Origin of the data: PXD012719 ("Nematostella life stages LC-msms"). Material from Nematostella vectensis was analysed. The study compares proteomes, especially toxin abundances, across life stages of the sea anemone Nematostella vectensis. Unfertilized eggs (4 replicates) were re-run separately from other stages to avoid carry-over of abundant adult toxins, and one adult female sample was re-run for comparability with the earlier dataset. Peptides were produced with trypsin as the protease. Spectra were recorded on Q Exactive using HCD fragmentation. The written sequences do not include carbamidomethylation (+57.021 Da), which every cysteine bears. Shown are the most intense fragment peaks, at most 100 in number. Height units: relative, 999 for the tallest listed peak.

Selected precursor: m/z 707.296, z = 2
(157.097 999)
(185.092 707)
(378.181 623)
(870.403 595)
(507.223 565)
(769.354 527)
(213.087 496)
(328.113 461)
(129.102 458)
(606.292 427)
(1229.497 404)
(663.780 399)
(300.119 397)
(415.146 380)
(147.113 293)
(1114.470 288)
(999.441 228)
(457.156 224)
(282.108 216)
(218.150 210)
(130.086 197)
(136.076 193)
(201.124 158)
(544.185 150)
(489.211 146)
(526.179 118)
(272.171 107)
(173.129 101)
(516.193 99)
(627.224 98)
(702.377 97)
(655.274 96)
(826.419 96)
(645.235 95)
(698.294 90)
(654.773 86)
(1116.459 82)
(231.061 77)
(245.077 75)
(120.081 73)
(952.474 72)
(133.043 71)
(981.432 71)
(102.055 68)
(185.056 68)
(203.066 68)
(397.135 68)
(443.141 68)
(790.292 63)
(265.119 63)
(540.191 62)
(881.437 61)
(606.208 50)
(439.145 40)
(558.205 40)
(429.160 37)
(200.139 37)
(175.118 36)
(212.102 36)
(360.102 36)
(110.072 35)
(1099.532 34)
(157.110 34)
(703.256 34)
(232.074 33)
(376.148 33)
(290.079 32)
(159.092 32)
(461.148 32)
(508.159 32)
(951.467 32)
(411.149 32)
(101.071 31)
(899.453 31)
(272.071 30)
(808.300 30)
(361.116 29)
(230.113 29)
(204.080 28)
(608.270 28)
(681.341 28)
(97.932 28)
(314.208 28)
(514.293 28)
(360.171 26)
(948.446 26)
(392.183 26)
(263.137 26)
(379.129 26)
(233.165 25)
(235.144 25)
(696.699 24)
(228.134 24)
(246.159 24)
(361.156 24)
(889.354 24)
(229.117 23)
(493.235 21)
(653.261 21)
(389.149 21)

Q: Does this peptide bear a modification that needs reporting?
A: No modifications to list.

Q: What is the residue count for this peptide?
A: Residue count: 12.

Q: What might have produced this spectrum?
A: SPDDETYVECAK
Chance of being right: 0.99

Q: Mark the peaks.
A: y1 +K 147.113, y2 +A 218.150, y3 +C 378.181, y4 +E 507.223, y5 +V 606.292, y6 +Y 769.354, y7 +T 870.403, y8 +E 999.441, y9 +D 1114.470, y10 +D 1229.497, y11++ +P 663.780, b2 +SP 185.092, b3 +D 300.119, b4 +D 415.146, b5 +E 544.185, b6 +T 645.235, b7 +Y 808.300, y1-H2O 129.102, y1-NH3 130.086, y2-H2O 200.139, y2-NH3 201.124, y3-H2O 360.171, y3-NH3 361.156, y4-H2O 489.211, y8-H2O 981.432, y11-H2O++ 654.773, b3-H2O 282.108, b4-H2O 397.135, b5-H2O 526.179, b6-H2O 627.224, b7-H2O 790.292, b8-H2O 889.354, a2 157.097, a5 516.193, precursor-H2O++ 698.294, DD-CO internal 203.066, CA-CO internal 204.080, PD internal 213.087, VE internal 229.117, DD internal 231.061, CA internal 232.074, YV-CO internal 235.144, DE internal 245.077, YV internal 263.137, TY internal 265.119, EC-H2O internal 272.071, EC internal 290.079, PDD internal 328.113, DDE internal 360.102, ECA internal 361.116, VEC internal 389.149, YVE internal 392.183, PDDE internal 457.156, DDET internal 461.148, PDDET internal 558.205, E immonium 102.055, C(cam) immonium 133.043, Y immonium 136.076, y11-H2O++ M+1 655.274

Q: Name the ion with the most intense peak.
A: m/z 157.097 = a2; the first 2 residues (SP), charge 1+, minus CO.

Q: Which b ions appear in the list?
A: b2, b3, b4, b5, b6 and b7.